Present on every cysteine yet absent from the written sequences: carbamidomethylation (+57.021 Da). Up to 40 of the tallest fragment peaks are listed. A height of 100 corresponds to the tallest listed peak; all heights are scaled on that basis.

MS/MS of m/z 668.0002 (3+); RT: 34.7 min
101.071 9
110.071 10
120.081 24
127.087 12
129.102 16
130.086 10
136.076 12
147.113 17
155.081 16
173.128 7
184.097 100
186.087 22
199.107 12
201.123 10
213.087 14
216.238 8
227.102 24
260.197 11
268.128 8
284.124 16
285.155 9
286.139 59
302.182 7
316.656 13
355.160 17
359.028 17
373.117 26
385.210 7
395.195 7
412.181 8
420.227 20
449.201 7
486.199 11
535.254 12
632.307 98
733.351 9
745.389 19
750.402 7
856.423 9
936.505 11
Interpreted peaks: 101.07 (imm(Q)), 129.10 (y1-H2O), 130.09 (y1-NH3), 136.08 (imm(Y)), 147.11 (y1), 186.09 (b2), 260.20 (y2), 268.13 (y4 2+), 284.12 (int(GPE)), 285.16 (b3), 316.66 (y5 2+), 355.16 (int(PEQ)), 373.12 (int(PDC)), 385.21 (int(VK[+100.0160]G)), 412.18 (int(GPEQ)), 420.23 (y3), 449.20 (int(K[+100.0160]GY)), 486.20 (int(LPDC)), 535.25 (y4), 632.31 (y5), 733.35 (b6), 745.39 (y6), 856.42 (y7-NH3)
Top candidate: ANVK[+100.0160]GYLGPEQLPDCLK
P(correct): 0.99
Competing matches: none
Modified residues: succinylation on K4
Monoisotopic mass: 2000.9877 Da
Explained intensity: 53%
Bonds covered: 9 of 16
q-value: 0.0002
Protein's organism: Mus musculus
Measured neutral mass: 2000.979 Da

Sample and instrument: The sample originates from Mus musculus. Recorded for this sample: strain: C57BL/6; material: brain tissue; treatment: sham (saline injection); time: 3 days after surgery; extract: succinyllysine-enriched peptides. Digested with trypsin. Acquired on Q Exactive HF with HCD.